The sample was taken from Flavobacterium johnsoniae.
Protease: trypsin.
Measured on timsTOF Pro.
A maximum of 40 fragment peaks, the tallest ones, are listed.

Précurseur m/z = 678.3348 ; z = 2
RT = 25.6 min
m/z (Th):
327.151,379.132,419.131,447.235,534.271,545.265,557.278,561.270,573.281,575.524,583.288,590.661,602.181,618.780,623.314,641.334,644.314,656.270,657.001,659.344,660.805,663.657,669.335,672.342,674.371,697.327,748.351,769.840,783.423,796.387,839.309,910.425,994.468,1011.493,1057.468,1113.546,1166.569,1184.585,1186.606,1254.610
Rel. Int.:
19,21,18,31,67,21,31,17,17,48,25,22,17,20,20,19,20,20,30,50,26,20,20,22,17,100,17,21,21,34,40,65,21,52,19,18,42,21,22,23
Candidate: TAATTNVYSWNK, confident
Modified residues: none; Monoisotopic mass: 1354.6517 Da; Share of listed intensity explained: 48%; Bonds covered: 7 of 11; Species: Flavobacterium johnsoniae; Residues whose order the peaks leave open: A2-T4, W10-K12
Fragment assignments: 447.235 = y3+; 534.271 = y4+; 697.327 = y5+; 796.387 = y6+; 910.425 = y7+; 1011.493 = y8+; 1254.610 = y11+; 659.344 = b7+; 994.468 = y8-NH3+; 1166.569 = y10-NH3+; 583.288 = y10-H2O++; 641.334 = b7-H2O+; 669.335 = precursor-H2O++